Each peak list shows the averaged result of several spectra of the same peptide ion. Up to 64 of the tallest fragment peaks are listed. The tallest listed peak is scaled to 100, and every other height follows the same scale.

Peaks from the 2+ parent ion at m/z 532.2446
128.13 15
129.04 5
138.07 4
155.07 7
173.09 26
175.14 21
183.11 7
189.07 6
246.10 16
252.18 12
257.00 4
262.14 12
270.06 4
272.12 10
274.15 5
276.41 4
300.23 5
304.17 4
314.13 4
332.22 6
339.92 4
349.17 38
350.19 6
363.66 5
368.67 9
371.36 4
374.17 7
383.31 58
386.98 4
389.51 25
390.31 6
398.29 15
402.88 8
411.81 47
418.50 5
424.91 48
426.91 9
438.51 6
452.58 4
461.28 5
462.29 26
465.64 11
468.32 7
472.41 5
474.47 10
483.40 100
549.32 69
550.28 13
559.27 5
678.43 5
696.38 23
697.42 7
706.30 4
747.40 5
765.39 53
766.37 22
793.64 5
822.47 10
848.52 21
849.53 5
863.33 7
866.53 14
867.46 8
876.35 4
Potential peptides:
* VTS[Phospho]FSISSR (confidence 90%)
* VT[Phospho]SFSISSR (confidence 5%)
The doubt is over which residue is modified.
Modified residues: phosphorylation on S3 | Calculated monoisotopic mass: 1062.4747 Da | Explained intensity: 55% | Bond coverage: 7 of 8
Assignments (top candidate): 175.14 (y1 +R) | 262.14 (y2 +S) | 349.17 (y3 +S) | 462.29 (y4 +I) | 549.32 (y5 +S) | 696.38 (y6 +F) | 863.33 (y7 +S[Phospho]) | 332.22 (y3-NH3) | 678.43 (y6-H2O) | 765.39 (y7-H3PO4) | 383.31 (y7-H3PO4^2) | 866.53 (y8-H3PO4) | 183.11 (b2-H2O) | 270.06 (b3-H3PO4) | 173.09 (a2) | 483.40 (precursor-H3PO4^2) | 550.28 (y5 13C) | 766.37 (y7-H3PO4 13C) | 867.46 (y8-H3PO4 13C)

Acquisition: Sample organism: Zea mays. Tandem mass spectra were obtained by HCD. MS2 resolution: low (0.5 m/z tolerance).